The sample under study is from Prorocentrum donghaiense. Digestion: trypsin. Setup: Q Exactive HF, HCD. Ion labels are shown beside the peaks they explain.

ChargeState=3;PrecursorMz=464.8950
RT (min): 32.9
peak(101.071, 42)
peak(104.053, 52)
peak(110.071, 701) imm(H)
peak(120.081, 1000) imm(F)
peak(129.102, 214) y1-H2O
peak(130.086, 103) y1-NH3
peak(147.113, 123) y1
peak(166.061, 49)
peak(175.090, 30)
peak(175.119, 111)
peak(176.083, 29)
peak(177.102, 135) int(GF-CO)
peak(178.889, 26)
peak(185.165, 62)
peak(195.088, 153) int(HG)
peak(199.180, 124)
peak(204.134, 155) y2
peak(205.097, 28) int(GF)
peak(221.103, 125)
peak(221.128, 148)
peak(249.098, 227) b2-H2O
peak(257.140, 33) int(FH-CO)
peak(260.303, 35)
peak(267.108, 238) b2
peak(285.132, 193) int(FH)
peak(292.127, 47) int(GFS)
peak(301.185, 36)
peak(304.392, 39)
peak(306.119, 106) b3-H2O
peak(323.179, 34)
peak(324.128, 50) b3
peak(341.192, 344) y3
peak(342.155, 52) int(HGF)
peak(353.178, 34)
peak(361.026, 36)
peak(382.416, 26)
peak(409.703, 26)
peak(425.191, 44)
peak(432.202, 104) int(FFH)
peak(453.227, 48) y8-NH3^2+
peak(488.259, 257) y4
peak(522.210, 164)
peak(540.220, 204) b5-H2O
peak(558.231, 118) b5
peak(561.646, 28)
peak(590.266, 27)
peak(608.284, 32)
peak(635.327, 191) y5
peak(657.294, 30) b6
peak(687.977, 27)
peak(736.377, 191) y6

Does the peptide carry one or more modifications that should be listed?
Nope.

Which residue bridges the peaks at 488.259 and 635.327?
The step is 147.068; phenylalanine (F) has residue mass 147.068 and matches it.

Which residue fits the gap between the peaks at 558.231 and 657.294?
The match is valine (V): gap 99.063, residue mass 99.068.

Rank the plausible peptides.
EHGFSVTFFHGK
Estimated confidence: 99%

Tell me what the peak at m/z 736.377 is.
mz=736.377; ion=y6; description=the last 6 residues (TFFHGK), charge 1+

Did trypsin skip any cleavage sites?
There are none.